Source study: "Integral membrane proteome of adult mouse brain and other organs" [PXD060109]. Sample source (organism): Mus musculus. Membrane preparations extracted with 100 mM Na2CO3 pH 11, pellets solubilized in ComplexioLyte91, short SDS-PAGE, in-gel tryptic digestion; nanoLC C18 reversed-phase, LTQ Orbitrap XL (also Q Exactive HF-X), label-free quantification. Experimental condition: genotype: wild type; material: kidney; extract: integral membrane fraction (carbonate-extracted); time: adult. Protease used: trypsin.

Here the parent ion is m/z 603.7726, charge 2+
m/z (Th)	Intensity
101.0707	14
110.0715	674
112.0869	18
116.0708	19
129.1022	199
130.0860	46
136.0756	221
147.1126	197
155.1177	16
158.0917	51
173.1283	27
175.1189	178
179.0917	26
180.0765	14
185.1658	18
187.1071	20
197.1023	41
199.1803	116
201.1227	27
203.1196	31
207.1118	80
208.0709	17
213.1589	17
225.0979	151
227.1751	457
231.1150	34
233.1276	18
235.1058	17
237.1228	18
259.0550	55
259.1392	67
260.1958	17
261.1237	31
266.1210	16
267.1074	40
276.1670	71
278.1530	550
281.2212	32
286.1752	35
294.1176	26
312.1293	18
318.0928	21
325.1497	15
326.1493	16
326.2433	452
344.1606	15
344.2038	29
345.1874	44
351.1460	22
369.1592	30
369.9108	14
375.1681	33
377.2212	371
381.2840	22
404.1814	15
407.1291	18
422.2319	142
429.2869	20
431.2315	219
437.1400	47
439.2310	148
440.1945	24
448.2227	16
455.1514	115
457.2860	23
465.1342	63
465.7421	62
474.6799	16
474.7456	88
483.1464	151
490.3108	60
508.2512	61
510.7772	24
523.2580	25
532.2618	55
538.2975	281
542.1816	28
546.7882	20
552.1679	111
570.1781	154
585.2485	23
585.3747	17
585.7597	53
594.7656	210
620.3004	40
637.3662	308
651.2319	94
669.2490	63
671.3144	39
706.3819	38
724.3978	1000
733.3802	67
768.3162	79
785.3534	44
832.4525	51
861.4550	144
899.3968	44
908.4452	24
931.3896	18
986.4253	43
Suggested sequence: [Formyl]-DDSHSVVYTR (fairly high, 85%)
Modifications: formylation on the N-terminus | Molecular formula: C50H75N15O20 | Theoretical neutral mass: 1205.5313 Da | Precursor error: -0.5 ppm | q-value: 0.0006 | Taxon: Mus musculus | Precursor neutral mass: 1205.531 Da | Order taken from the database: none
Fragment annotation: 724.3978 y6; 110.0715 immonium H; 637.3662 y5; 538.2975 y4; 136.0756 immonium Y; 431.2315 y7 2+; 594.7656 prec-H2O 2+; 175.1189 y1; 570.1781 b5; 225.0979 int(SH); 483.1464 b4; 439.2310 y3; 861.4550 y7; 455.1514 a4; 552.1679 b5-H2O; 651.2319 b6-H2O; 474.7456 y8 2+; 768.3162 b7; 276.1670 y2; 259.1392 y2-NH3; 465.1342 b4-H2O; 669.2490 b6; 465.7421 y8-H2O 2+; 259.0550 b2; 532.2618 y9 2+; 158.0917 y1-NH3; 197.1023 int(SH-CO); 706.3819 y6-H2O; 286.1752 int(SVV); 542.1816 a5; 294.1176 int(SHS-H2O); 523.2580 y9-H2O 2+; 318.0928 a3; 187.1071 int(SV); 112.0869 immonium R-NH3; 312.1293 int(SHS)